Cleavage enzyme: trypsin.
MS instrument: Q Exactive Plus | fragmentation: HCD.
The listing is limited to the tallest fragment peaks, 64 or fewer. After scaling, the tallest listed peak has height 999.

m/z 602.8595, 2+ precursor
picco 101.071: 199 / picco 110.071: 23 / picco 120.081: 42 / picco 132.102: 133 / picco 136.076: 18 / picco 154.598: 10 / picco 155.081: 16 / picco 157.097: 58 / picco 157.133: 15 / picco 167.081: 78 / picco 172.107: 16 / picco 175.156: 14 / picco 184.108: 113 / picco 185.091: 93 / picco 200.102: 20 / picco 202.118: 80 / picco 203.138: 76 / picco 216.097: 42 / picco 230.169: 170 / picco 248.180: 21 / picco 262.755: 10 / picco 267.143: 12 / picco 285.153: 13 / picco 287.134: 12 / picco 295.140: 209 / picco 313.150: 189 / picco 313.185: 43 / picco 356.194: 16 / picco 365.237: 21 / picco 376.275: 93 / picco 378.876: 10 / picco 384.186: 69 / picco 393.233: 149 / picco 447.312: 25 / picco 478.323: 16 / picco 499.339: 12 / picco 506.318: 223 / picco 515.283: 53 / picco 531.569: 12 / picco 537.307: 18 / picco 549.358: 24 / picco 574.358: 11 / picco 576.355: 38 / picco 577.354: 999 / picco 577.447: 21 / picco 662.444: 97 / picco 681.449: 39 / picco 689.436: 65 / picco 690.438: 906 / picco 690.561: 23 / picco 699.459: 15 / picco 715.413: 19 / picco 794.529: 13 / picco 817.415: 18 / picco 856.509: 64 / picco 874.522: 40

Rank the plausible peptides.
[TMT6plex]-YIAIPSQAL
P(correct): 99%

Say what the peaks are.
132.10 (y1), 203.14 (y2), 515.28 (y5), 393.23 (b1), 506.32 (b2), 577.35 (b3), 690.44 (b4), 874.52 (b6), 313.19 (y3-18), 856.51 (b6-18), 365.24 (a1), 478.32 (a2), 549.36 (a3), 662.44 (a4), 157.10 (internal-PS-28), 167.08 (internal-PS-18), 172.11 (internal-QA-28), 185.09 (internal-PS), 200.10 (internal-QA), 216.10 (internal-SQ), 287.13 (internal-SQA), 295.14 (internal-PSQ-18), 313.15 (internal-PSQ), 384.19 (internal-PSQA), 101.07 (immonium Q), 136.08 (immonium Y), 230.17 (cleaved tag)

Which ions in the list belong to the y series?
y1, y2 and y5.

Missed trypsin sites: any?
No, none.

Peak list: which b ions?
b1, b2, b3, b4 and b6.

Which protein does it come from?
DUF885 domain-containing protein (EKJ_08850, A0A3T1CGI3), residues 542 to 550; number of other genes with the same peptide: 1.